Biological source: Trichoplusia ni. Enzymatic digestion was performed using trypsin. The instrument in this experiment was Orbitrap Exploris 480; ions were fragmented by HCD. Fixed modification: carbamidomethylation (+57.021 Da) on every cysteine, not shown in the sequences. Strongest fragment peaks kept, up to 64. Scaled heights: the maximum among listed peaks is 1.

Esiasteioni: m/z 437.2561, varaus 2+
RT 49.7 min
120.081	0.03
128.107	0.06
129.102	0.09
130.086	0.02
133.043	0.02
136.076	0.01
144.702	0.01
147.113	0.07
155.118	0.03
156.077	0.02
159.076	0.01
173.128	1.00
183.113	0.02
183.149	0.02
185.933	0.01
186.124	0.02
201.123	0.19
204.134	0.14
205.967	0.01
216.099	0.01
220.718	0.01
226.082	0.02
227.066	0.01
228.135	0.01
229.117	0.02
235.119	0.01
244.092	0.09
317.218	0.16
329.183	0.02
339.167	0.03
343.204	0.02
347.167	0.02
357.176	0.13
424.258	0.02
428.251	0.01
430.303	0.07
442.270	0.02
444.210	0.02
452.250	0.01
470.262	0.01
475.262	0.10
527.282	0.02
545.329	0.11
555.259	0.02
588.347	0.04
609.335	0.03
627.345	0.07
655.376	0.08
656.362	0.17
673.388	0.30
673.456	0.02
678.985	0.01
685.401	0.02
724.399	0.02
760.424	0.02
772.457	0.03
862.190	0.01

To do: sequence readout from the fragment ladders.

Precursor m/z 437.2561 at 2+ works out to 872.498 Da neutral mass.

Start at 19.018 (water plus a proton) and follow the y series from the C-terminus:
y1 147.113: +128.095 = K
y2 204.134: +57.021 = G
y3 317.218: +113.084 = L/I
y4 430.303: +113.085 = L/I
y5 545.329: +115.026 = D
y6 673.388: +128.059 = Q
y7 772.457: +99.069 = V
Between the last y ion and the whole peptide (MH+): 101.05 = T

b-ion ladder, read starting at the N-terminus, from a single proton (1.007):
b2 201.123: +200.116 = tentatively L/I + S, or T + V, order unknown
b3 329.183: +128.060 = Q
b4 444.210: +115.027 = D

The matched peptide reads TVQDILGK and has a calculated mass of 872.497 Da. Telling L from I takes more than these masses.

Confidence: 99%
Marked peaks:
* 173.13 = a2
* 673.39 = y6
* 201.12 = b2
* 656.36 = y6-NH3
* 317.22 = y3
* 204.13 = y2
* 357.18 = QDI internal
* 545.33 = y5
* 129.10 = y1-H2O
* 244.09 = QD internal
* 655.38 = y6-H2O
* 147.11 = y1
* 430.30 = y4
* 772.46 = y7
* 130.09 = y1-NH3
* 183.11 = b2-H2O
* 186.12 = y2-H2O
* 229.12 = DI internal
* 444.21 = b4
* 329.18 = b3
* 470.26 = QDIL internal
* 228.14 = VQ internal
* 428.25 = precursor-H2O++
* 216.10 = QD-CO internal